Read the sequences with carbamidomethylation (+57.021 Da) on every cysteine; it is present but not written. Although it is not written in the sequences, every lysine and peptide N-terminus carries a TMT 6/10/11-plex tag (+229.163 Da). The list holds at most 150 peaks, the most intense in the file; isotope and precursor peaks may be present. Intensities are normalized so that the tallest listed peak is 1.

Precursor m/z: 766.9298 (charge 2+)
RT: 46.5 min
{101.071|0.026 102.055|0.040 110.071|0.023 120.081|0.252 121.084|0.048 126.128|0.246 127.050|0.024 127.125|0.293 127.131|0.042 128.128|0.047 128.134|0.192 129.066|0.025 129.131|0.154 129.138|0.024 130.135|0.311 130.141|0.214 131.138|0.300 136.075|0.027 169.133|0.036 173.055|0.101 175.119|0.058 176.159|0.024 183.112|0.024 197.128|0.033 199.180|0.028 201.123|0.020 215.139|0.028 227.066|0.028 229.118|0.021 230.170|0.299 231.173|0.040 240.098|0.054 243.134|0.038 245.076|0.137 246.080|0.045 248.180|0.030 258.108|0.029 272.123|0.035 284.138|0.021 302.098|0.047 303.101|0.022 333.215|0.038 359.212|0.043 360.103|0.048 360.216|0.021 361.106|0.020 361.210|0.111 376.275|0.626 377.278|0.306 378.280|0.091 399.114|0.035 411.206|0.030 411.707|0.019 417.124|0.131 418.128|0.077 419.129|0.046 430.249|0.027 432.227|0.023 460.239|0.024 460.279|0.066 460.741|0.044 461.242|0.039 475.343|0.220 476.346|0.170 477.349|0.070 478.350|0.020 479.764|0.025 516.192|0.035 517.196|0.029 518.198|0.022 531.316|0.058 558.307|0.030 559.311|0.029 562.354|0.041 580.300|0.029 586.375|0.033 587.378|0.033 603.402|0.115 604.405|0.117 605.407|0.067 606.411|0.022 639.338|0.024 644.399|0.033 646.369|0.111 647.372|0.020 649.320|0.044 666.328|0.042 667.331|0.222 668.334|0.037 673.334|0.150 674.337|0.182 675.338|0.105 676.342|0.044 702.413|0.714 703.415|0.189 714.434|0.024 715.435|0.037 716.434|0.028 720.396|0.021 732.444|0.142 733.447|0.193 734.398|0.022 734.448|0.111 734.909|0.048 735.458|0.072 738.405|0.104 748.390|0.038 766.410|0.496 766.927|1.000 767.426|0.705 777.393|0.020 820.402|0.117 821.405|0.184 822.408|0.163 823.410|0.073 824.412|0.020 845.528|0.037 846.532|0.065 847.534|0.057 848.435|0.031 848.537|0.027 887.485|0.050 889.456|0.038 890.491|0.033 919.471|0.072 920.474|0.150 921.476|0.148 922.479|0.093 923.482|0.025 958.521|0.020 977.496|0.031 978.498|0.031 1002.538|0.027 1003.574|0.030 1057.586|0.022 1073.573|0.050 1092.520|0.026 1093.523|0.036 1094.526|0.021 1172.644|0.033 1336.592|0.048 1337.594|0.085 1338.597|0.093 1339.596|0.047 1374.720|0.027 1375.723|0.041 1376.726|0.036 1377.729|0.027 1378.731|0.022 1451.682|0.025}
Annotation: 175.119 (y1 +R), 646.369 (y6), 889.456 (y9 +GAD), 1002.538 (y10 +L), 1073.573 (y11 +A), 1172.644 (y12 +V), 361.210 (b1 +M), 460.279 (b2 +V), 531.316 (b3 +A), 644.399 (b4 +L), 887.485 (b7 +GAD), 958.521 (b8 +A), 1057.586 (b9 +V), 558.307 (y5-17), 333.215 (a1), 766.927 (precursor^2+), 230.170 (whole tag), 126.128 (tag reporter), 127.125 (tag reporter), 127.131 (tag reporter), 128.128 (tag reporter), 128.134 (tag reporter), 129.131 (tag reporter), 129.138 (tag reporter), 130.135 (tag reporter), 130.141 (tag reporter), 131.138 (tag reporter), 231.173 (whole tag isotope), 647.372 (y6 isotope), 767.426 (precursor^2+ isotope)
Ranked matches:
1. MVALGADAVMIGR	fairly confident
Molecular formula: C63[13C]4H118N17[15N]O18S2
Error: +2.2 ppm
Backbone bonds with an ion: 8 of 12
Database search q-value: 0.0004
Species: Oceanidesulfovibrio marinus
Precursor neutral mass: 1531.845 Da
Order not fixed by the main ion series: G5-D7, M10-G12

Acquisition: The sample analysed here came from Oceanidesulfovibrio marinus. Sample details: run type: fraction series; strain: CS1; material: cells. Protein cleavage by trypsin. MS2 spectra: HCD, acquired on Q Exactive Plus.